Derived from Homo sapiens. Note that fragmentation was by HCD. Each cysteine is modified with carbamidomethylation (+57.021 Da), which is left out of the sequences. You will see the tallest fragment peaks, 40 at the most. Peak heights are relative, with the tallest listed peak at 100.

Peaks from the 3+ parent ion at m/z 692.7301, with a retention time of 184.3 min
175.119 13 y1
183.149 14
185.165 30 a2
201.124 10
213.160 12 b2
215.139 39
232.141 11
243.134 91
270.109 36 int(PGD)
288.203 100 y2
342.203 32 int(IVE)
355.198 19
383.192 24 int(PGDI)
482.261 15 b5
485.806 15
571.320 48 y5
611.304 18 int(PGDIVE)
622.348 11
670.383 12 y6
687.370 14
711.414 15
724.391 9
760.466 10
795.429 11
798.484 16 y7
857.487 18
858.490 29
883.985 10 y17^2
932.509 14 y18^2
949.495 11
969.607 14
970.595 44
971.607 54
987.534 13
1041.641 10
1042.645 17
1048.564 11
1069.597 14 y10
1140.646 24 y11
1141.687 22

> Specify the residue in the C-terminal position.
R (arginine).

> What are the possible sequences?
IVPGDIVEIAVGDKVPADIR (confidence 0.99)

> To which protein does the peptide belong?
Sarcoplasmic/endoplasmic reticulum calcium ATPase 2 (ATP2A2, P16615), residues 145 to 164.

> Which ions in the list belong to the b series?
b2 and b5.

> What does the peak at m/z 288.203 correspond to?
The ion y2 gives the peak at m/z 288.203; it corresponds to the last 2 residues (IR), charge 1+.